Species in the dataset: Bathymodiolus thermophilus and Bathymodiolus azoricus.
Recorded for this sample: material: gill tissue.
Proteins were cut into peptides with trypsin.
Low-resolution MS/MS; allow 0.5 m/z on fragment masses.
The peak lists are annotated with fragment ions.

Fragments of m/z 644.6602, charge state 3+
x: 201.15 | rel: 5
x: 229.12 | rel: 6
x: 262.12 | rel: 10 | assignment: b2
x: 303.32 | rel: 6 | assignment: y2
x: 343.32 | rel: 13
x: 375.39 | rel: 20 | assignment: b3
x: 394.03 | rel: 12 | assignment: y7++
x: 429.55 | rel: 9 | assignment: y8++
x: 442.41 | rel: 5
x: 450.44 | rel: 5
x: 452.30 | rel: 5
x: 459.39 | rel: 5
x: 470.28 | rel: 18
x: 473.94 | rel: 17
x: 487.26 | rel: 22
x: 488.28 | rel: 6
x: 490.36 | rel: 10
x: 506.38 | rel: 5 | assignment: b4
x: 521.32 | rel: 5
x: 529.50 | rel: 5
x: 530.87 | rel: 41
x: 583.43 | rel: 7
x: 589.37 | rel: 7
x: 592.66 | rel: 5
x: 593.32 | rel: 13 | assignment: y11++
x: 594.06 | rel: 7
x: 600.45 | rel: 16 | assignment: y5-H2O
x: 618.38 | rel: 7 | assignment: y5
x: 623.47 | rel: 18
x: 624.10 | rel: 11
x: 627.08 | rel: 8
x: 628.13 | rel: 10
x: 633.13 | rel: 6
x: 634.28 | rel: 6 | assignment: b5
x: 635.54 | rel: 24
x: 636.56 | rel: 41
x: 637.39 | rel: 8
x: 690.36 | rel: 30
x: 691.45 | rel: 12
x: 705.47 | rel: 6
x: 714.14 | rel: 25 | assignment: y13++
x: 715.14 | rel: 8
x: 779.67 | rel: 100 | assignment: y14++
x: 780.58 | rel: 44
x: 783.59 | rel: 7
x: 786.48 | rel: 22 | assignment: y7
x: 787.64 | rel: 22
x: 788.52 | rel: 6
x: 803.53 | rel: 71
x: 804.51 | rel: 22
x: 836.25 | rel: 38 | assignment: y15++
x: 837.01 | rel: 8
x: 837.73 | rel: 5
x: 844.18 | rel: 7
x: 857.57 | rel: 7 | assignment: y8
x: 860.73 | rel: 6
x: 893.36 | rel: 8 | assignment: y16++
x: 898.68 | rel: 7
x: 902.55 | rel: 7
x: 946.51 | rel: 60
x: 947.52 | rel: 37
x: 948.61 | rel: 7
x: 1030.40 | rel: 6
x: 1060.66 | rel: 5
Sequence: M[Oxidation]NIMQLNTLAPAEGEKR
How sure: 0.95
Modified residues: oxidation on M1; Error: -0.9 ppm; Explained intensity: 30%; Bonds covered: 10 of 16; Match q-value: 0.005; Stretches of unproven order: N7-L9, P11-A12, E13-E15, K16-R17